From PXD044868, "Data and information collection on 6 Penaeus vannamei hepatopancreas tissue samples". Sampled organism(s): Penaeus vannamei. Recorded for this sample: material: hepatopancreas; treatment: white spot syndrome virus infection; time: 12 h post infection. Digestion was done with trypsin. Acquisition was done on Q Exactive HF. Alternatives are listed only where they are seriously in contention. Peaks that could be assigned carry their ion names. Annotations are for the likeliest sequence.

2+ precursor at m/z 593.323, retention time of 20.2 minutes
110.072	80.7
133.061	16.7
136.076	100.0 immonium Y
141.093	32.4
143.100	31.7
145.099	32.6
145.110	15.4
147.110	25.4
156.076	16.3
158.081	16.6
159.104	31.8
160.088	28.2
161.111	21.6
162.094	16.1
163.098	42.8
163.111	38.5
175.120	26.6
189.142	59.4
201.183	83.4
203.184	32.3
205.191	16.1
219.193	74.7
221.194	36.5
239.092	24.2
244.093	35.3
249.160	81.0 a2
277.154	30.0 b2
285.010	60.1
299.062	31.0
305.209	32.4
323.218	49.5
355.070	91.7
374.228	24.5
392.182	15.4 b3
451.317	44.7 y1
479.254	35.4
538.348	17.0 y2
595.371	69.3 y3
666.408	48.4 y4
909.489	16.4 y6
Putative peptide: YLDQAGSK[iTRAQ8plex] [99%]
Modifications: an iTRAQ 8-plex tag on K8
Molecular formula: C45[13C]7H84N13[15N]O17
Theoretical neutral mass: 1184.6344 Da
Intensity explained: 27%
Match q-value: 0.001
Taxon: Penaeus vannamei
Precursor neutral mass: 1184.631 Da
Residues the ladder does not order: Y1-L2